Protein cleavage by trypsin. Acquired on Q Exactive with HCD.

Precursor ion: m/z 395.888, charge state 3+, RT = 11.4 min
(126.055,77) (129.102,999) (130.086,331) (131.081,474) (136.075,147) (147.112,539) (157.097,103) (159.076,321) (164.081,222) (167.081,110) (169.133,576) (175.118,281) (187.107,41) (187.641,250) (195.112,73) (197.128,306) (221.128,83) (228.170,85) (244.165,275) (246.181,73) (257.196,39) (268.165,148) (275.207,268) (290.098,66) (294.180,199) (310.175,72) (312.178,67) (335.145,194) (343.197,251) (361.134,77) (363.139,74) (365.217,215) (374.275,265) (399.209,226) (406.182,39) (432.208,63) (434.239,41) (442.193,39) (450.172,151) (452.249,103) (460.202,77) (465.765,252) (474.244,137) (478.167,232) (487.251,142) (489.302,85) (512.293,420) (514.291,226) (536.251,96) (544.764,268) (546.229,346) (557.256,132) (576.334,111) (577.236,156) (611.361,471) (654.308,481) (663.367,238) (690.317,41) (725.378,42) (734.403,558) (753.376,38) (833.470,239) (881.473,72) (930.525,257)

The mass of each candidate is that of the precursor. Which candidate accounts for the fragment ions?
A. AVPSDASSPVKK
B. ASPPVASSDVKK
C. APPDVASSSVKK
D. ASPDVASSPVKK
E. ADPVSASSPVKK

Option: B; peptide: ASPPVASSDVKK. The counts of b and y ions that match are 5 for A, 14 for B, 4 for C, 8 for D and 4 for E.

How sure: 0.99
Annotated peaks: {"147.112": "y1", "275.207": "y2", "374.275": "y3", "187.641": "y3++", "489.302": "y4", "576.334": "y5", "663.367": "y6", "734.403": "y7", "833.470": "y8", "930.525": "y9", "465.765": "y9++", "514.291": "y10++", "343.197": "y10+++", "159.076": "b2", "452.249": "b5", "129.102": "y1-H2O", "130.086": "y1-NH3", "257.196": "y2-H2O", "434.239": "b5-H2O", "131.081": "a2", "268.165": "int(PVA)", "290.098": "int(SSD)", "294.180": "int(PPV)", "361.134": "int(ASSD)", "365.217": "int(PPVA)", "557.256": "int(PVASSD)"}